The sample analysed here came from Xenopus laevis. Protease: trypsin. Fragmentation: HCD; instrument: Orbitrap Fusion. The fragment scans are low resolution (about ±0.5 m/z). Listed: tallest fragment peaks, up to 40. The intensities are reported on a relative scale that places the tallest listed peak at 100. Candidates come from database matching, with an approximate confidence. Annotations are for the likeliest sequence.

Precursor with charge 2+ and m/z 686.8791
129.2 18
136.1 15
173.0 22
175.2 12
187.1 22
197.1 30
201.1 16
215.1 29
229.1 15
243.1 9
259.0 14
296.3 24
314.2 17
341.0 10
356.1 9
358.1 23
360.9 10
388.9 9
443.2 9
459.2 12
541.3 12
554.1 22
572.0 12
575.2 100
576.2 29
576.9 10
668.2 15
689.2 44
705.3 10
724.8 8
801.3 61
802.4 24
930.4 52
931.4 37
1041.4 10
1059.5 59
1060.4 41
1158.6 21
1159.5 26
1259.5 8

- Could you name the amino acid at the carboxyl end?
  Arginine, written R.

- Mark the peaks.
  175.2 (y1), 575.2 (y5), 801.3 (y7), 930.4 (y8), 1059.5 (y9), 1158.6 (y10), 1259.5 (y11), 215.1 (b2), 314.2 (b3), 443.2 (b4), 358.1 (y3-NH3), 1041.4 (y9-H2O), 197.1 (b2-H2O), 296.3 (b3-H2O), 554.1 (b5-H2O), 187.1 (a2), 576.2 (y5+i), 802.4 (y7+i), 931.4 (y8+i), 1060.4 (y9+i)

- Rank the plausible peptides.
  * LTVEEILPCLSR - 99%

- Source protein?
  LOC733268 protein (LOC733268, Q4V7H4), residues 86 to 97; it is shared, with other genes numbering 1.

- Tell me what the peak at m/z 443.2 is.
  At m/z 443.2 the ion is b4, which denotes the first 4 residues (LTVE), charge 1+.

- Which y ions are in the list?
  y1, y5, y7, y8, y9, y10 and y11.